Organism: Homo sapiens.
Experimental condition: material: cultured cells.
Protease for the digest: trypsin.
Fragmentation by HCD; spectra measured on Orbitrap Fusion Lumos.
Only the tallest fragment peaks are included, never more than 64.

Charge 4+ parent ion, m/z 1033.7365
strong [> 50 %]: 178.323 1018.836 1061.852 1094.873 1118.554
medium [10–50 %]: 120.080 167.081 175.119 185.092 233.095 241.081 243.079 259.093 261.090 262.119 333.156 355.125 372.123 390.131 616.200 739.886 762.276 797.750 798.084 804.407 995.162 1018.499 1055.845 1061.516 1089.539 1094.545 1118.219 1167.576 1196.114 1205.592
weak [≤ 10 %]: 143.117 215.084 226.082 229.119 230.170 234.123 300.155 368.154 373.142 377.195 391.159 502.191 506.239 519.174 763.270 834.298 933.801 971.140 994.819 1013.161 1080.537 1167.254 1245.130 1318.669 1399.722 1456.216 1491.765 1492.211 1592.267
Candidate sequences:
* EMEENFAVEAANYQDTIGRLQDEIQNMK[+229.1629]EEMAR - near certain
Modifications: a TMT 6/10/11-plex tag on K28
Protein: Vimentin (VIM, P08670)
Measured neutral mass: 4130.917 Da
Residues the ladder does not order: E1-M2, N12-D15, T16-D22, I24-E29, M31-A32
Annotated peaks: 175.119 = y1; 377.195 = y3; 506.239 = y4; 739.886 = y10++; 804.407 = y11++; 1196.114 = y18++; 797.750 = y18+++; 1456.216 = y22++; 971.140 = y22+++; 994.819 = y23+++; 1018.499 = y24+++; 1061.516 = y25+++; 1094.545 = y26+++; 1118.219 = y27+++; 1167.254 = y28+++; 261.090 = b2; 390.131 = b3; 519.174 = b4; 1080.537 = y16-NH3++; 1245.130 = y19-NH3++; 243.079 = b2-H2O; 372.123 = b3-H2O; 616.200 = b5-NH3; 762.276 = b6-H2O; 763.270 = b6-NH3; 834.298 = b7-NH3; 233.095 = a2; 300.155 = AVE internal; 333.156 = NFA internal; 391.159 = ENF internal; 120.080 = immonium F; 230.170 = cleaved tag; 1018.836 = y24+++ isotope; 1061.852 = y25+++ isotope; 1094.873 = y26+++ isotope; 1118.554 = y27+++ isotope